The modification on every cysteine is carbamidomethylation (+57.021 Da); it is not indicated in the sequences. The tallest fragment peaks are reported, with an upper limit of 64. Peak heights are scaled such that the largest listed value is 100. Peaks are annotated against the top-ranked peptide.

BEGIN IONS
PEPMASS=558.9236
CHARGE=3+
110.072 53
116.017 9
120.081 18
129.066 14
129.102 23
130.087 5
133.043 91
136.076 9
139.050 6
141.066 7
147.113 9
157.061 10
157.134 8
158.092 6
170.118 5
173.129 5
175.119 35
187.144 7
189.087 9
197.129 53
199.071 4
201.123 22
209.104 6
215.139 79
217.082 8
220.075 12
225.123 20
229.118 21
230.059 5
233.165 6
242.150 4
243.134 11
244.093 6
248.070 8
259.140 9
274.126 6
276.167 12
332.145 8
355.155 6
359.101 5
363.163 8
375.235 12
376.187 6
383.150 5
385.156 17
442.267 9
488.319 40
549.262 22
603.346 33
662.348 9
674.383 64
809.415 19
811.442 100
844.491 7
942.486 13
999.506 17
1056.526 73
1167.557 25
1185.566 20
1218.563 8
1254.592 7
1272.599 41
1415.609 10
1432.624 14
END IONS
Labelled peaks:
| m/z | ion |
|---|---|
| 110.072 | H immonium |
| 133.043 | C(cam) immonium |
| 158.092 | y1-NH3+ |
| 173.129 | VT-CO internal |
| 175.119 | y1+ |
| 189.087 | SE-CO internal |
| 199.071 | SE-H2O internal |
| 201.123 | VT internal |
| 209.104 | HA internal |
| 215.139 | a2+ |
| 217.082 | SE internal |
| 220.075 | CS-CO internal |
| 225.123 | b2-H2O+ |
| 229.118 | DL internal |
| 230.059 | CS-H2O internal |
| 243.134 | b2+ |
| 244.093 | EGG internal |
| 248.070 | CS internal |
| 259.140 | y2-NH3+ |
| 276.167 | y2+ |
| 375.235 | y3+ |
| 383.150 | GGMH internal |
| 385.156 | b3-H2O+ |
| 488.319 | y4+ |
| 603.346 | y5+ |
| 674.383 | y6+ |
| 811.442 | y7+ |
| 942.486 | y8+ |
| 999.506 | y9+ |
| 1056.526 | y10+ |
| 1167.557 | y11-H2O+ |
| 1185.566 | y11+ |
| 1254.592 | y12-H2O+ |
| 1272.599 | y12+ |
| 1415.609 | y13-NH3+ |
| 1432.624 | y13+ |
Best hit: ELCSEGGMHADLVTR - confident
Molecular formula: C67H111N21O25S2
Monoisotopic mass: 1673.7501 Da
Precursor mass error: -0.7 ppm
Intensity explained: 75%
Observed mass: 1673.749 Da
Residues the ladder does not order: E1-L2

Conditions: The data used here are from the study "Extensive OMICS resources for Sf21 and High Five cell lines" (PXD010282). The study's record names Spodoptera frugiperda and Trichoplusia ni. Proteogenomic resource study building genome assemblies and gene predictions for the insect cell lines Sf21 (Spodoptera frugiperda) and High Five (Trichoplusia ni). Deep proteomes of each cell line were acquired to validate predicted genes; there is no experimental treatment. Conditions of this sample: strain: Sf21; material: cells; extract: tryptic peptides, high pH reversed-phase prefractionated; method: MaxQuant Andromeda peak list, HCD FTMS. The enzyme used for digestion was trypsin. Fragment m/z values are singly charged equivalents where a charge could be assigned, and as recorded otherwise.